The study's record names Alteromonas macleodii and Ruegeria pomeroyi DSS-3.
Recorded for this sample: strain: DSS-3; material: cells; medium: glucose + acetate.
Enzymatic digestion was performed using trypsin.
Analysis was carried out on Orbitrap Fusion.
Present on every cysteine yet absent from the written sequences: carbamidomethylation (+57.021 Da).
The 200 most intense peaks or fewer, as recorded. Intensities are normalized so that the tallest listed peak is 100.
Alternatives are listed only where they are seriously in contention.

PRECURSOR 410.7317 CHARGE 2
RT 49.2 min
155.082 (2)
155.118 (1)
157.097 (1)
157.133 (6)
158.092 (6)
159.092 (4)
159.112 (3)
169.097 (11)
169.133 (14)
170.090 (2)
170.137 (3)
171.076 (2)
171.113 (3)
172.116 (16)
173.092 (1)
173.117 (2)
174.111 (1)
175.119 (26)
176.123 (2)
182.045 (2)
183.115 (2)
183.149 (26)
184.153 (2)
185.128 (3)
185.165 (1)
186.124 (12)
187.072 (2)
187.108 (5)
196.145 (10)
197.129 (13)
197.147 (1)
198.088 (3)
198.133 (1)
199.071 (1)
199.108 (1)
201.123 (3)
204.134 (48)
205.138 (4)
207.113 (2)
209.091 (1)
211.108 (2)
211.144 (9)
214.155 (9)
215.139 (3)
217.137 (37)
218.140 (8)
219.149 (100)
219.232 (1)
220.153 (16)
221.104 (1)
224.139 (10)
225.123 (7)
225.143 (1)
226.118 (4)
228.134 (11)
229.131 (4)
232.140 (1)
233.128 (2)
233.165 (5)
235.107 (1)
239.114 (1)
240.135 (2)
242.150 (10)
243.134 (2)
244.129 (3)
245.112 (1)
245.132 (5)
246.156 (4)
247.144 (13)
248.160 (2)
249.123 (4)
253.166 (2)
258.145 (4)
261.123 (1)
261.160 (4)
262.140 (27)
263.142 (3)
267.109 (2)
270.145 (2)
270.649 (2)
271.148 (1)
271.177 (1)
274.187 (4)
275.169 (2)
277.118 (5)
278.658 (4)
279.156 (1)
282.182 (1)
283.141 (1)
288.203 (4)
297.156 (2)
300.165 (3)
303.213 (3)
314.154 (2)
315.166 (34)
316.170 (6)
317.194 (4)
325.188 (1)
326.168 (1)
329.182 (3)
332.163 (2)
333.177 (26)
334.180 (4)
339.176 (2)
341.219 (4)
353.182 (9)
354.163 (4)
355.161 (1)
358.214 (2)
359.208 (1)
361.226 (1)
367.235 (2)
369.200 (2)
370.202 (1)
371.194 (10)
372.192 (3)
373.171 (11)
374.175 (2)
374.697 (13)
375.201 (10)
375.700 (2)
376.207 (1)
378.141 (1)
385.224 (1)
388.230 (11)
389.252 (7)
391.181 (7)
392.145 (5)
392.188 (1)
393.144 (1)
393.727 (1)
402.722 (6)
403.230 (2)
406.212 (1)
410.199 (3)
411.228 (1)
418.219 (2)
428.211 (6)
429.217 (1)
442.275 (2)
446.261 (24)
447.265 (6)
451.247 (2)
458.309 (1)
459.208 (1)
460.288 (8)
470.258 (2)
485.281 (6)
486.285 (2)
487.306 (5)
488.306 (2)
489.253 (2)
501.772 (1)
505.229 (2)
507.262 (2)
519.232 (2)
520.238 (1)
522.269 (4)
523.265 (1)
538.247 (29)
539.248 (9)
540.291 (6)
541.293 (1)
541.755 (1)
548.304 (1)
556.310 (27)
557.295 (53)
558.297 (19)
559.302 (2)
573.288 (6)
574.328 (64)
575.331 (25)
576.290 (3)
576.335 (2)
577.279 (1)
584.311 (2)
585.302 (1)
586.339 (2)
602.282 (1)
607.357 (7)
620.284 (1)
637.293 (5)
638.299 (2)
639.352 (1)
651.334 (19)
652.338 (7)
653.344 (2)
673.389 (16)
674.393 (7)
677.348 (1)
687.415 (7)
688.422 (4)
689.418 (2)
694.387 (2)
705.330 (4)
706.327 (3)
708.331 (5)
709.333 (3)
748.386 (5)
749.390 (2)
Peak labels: 186.124 is y2-H2O; 187.072 is int EG; 187.108 is y2-NH3; 204.134 is y2; 205.138 is y2 iso1; 214.155 is int QL-CO; 215.139 is int LE-CO; 219.149 is a2; 220.153 is a2 iso1; 225.123 is int LE-H2O; 228.134 is int VQ; 229.131 is b2-H2O; 242.150 is int QL; 243.134 is int LE; 247.144 is b2; 278.658 is y5-H2O²⁺; 315.166 is y3-H2O; 316.170 is y3-H2O iso1; 333.177 is y3; 334.180 is y3 iso1; 341.219 is int VQL; 353.182 is int QLE-H2O; 371.194 is int QLE; 428.211 is int QLEG; 429.217 is int QLEG iso1; 446.261 is y4; 447.265 is y4 iso1; 470.258 is int VQLE; 556.310 is y5-H2O; 557.295 is y5-NH3; 558.297 is y5-NH3 iso1; 559.302 is y5-NH3 iso2; 673.389 is y6; 674.393 is y6 iso1
Peptide: FVQLEGK
Chance of being right: 99%
Other candidates: none
Modifications: none; Calculated monoisotopic mass: 819.4491 Da; Precursor error: -0.3 ppm; Cleavages seen: 5 of 6; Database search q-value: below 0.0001; Order taken from the database: G6-K7